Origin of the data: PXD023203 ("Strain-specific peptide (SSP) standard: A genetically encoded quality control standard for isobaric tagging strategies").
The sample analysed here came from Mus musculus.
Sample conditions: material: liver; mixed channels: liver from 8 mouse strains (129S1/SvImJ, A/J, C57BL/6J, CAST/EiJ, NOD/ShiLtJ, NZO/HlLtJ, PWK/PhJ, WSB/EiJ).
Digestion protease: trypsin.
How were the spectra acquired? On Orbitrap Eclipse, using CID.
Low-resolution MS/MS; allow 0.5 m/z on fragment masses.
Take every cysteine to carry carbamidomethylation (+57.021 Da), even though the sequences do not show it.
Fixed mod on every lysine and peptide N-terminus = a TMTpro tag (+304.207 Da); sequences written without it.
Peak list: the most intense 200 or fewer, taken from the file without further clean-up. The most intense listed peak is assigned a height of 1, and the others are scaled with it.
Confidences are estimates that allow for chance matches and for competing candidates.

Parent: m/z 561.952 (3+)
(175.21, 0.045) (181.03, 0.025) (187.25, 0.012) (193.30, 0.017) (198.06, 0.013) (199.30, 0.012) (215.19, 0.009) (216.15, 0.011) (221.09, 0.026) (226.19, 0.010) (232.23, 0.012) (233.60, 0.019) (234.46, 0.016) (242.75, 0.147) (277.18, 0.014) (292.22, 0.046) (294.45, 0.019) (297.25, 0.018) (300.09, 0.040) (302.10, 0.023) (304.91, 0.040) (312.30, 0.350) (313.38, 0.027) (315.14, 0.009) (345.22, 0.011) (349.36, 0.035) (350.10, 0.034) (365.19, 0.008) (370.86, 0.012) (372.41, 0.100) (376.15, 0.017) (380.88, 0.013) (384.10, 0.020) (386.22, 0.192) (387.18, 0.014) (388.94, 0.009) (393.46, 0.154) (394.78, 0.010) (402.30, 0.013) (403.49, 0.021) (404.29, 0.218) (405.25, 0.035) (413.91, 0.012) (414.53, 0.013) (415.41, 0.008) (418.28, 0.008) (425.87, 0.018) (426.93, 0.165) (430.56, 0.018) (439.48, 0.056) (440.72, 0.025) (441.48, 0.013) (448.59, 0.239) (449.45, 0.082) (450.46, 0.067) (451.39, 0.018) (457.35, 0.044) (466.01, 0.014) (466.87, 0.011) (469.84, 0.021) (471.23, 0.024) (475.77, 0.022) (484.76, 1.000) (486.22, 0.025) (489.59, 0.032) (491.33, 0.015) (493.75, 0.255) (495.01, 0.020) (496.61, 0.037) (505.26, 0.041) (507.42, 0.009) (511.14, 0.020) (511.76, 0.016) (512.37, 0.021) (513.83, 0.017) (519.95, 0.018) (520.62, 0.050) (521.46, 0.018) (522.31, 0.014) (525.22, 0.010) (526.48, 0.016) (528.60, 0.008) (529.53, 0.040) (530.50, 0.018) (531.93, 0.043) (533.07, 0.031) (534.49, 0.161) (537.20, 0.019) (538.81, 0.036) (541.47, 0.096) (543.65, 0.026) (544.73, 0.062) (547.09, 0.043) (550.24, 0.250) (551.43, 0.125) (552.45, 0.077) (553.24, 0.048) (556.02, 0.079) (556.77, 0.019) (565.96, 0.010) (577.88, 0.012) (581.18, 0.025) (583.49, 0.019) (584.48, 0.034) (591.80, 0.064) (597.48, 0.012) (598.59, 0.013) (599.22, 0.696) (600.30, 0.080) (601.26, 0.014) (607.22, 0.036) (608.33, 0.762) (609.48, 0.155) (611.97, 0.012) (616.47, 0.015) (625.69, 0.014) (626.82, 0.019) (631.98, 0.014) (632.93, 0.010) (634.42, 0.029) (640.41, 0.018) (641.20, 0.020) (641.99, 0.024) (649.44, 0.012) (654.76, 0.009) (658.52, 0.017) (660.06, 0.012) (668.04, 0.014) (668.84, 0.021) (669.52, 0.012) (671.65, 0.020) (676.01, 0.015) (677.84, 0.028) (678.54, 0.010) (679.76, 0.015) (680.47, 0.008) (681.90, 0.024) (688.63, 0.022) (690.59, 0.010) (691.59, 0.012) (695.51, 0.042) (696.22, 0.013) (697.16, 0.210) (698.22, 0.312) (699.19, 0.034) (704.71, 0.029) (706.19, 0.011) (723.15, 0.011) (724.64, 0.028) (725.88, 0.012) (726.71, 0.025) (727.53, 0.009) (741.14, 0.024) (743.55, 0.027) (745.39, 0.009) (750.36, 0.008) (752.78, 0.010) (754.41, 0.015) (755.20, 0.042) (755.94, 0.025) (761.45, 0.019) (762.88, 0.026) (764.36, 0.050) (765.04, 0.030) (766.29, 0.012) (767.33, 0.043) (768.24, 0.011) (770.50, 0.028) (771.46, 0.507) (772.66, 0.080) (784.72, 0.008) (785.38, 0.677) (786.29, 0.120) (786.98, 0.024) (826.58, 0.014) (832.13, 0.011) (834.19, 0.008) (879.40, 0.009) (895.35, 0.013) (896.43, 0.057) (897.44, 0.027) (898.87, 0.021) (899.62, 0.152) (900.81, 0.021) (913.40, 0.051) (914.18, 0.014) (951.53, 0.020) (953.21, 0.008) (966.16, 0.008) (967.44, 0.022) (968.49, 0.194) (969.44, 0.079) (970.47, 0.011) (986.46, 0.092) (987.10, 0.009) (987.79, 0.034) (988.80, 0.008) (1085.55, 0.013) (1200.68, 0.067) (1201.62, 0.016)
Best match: VFGYQSVDGDHR (0.99)
Mods: only the fixed ones
Calculated mass: 1682.8337 Da
Explained intensity: 59%
Backbone bonds with an ion: 9 of 11
Protein match: 7-alpha-hydroxycholest-4-en-3-one 12-alpha-hydroxylase (Cyp8b1, O88962)
Peaks accounted for: 175.21 y1, 242.75 y4++, 312.30 y2, 386.22 b4++, 393.46 y7++, 404.29 b1, 405.25 b1 13C, 457.35 y8++, 484.76 b6-H2O++, 493.75 b6++, 534.49 b7-H2O++, 538.81 y9++, 599.22 y5, 600.30 y5 13C, 608.33 b3, 609.48 b3 13C, 698.22 y6, 699.19 y6 13C, 771.46 b4, 772.66 b4 13C, 785.38 y7, 786.29 y7 13C, 899.62 b5, 900.81 b5 13C, 913.40 y8, 968.49 b6-H2O, 969.44 b6-H2O 13C, 986.46 b6, 1200.68 b8, 1201.62 b8 13C